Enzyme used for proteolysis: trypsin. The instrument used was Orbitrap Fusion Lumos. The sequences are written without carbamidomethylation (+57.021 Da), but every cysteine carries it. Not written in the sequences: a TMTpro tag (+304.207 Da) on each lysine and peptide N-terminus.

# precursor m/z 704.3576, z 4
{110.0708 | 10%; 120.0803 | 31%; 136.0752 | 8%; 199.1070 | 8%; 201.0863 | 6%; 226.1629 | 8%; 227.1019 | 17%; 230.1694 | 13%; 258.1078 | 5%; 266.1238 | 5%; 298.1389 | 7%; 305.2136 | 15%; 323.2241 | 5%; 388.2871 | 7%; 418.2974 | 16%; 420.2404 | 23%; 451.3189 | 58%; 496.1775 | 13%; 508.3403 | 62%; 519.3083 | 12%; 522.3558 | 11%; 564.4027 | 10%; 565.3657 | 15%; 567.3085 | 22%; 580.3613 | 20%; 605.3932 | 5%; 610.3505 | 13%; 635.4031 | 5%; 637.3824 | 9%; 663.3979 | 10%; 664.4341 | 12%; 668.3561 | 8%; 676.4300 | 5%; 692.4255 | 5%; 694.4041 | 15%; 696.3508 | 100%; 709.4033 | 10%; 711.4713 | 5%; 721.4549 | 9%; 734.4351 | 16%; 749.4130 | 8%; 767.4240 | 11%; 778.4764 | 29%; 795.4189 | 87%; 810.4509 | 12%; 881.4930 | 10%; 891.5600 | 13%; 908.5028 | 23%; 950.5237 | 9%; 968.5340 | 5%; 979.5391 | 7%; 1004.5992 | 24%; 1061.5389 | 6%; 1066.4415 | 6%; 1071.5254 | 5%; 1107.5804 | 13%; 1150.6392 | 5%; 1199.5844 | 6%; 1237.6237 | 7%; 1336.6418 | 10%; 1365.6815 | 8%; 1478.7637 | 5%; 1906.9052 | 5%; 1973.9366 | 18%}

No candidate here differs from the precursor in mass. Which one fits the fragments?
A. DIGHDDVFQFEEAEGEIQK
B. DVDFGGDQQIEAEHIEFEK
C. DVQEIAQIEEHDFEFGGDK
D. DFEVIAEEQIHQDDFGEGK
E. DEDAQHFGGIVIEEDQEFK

It's D: DFEVIAEEQIHQDDFGEGK. Tally of matched b and y ions: 3 for A, 5 for B, 4 for C, 19 for D and 3 for E.

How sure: near certain, 99%
Matched peaks: y1 (451.32); y1++ (226.16); y2 (508.34); y3 (637.38); y4 (694.40); y7 (1071.53); y8 (1199.58); y9 (1336.64); y14 (1906.91); b1 (420.24); b2 (567.31); b3 (696.35); b4 (795.42); b5 (908.50); b6 (979.54); b8 (1237.62); b9 (1365.68); b10 (1478.76); b14 (1973.94); a3 (668.36); a4 (767.42); internal-AE (201.09); internal-EQ (258.11); internal-HQ (266.12); internal-HQDD (496.18); Imm-H (110.07); Imm-F (120.08); cleaved tag (305.21)